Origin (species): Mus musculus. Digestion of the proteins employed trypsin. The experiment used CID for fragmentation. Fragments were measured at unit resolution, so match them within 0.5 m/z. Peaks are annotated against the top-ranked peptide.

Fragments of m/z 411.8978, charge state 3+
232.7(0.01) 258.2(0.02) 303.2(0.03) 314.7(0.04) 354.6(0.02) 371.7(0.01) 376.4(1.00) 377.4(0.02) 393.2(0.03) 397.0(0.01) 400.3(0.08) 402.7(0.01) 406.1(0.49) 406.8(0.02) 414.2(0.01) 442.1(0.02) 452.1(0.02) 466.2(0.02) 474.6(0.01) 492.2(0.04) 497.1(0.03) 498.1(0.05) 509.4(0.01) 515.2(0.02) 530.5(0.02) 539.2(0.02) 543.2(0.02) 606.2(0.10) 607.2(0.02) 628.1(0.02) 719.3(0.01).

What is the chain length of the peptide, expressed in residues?
Number of residues: 8.

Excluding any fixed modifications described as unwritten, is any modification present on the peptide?
Yes. The peptide carries the following: a TMT 6/10/11-plex tag on the N-terminus.

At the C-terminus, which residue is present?
R = arginine.

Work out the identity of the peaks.
y5++ 303.2, precursor-H2O+++ 406.1

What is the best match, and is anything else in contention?
(+229.16)-VYHISETR
Confidence: 0.95
Other possibilities: none found

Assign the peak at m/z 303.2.
m/z 303.2 is y5++: the last 5 residues (ISETR), charge 2+.

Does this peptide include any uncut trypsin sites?
The peptide contains none.

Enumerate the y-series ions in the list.
y5.

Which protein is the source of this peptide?
Anoctamin-1 (Ano1, Q8BHY3), residues 181 to 188.